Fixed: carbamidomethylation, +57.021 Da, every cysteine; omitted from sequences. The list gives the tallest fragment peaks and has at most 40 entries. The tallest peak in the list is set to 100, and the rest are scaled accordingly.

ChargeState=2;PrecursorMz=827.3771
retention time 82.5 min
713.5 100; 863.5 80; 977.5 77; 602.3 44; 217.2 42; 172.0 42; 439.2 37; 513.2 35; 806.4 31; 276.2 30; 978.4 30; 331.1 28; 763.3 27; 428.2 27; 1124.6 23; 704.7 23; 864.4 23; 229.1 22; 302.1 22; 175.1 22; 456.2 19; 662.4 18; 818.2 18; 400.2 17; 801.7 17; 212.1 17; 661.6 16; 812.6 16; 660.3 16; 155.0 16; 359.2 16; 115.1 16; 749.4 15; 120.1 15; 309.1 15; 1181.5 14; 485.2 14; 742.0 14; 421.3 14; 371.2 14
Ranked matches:
1) NGGPFGFNGGFYYTR: 99%
Calculated monoisotopic mass: 1652.7372 Da | Precursor mass error: +1.5 ppm | Explained intensity: 71% | Residues the ladder does not order: N1-G2, P4-F5
Fragment ions: 120.1 = immonium F | 155.0 = b2-NH3 | 172.0 = b2 | 175.1 = y1 | 212.1 = b3-NH3 | 229.1 = b3 | 276.2 = y2 | 309.1 = b4-NH3 | 421.3 = y3-H2O | 439.2 = y3 | 456.2 = b5-NH3 | 513.2 = b6-NH3 | 602.3 = y4 | 660.3 = b7-NH3 | 713.5 = y12++ | 742.0 = y13++ | 749.4 = y5 | 806.4 = y6 | 818.2 = precursor-H2O++ | 863.5 = y7 | 864.4 = y7 isotope | 977.5 = y8 | 978.4 = y8 isotope | 1124.6 = y9 | 1181.5 = y10

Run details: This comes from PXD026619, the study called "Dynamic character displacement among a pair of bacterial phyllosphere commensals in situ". The study's record names Rhizobium sp. Leaf68 and Sphingomonas sp. Leaf257. Proteins were cut into peptides with trypsin. Spectra from Orbitrap Fusion, fragmentation method HCD. The fragment scans are low resolution (about ±0.5 m/z).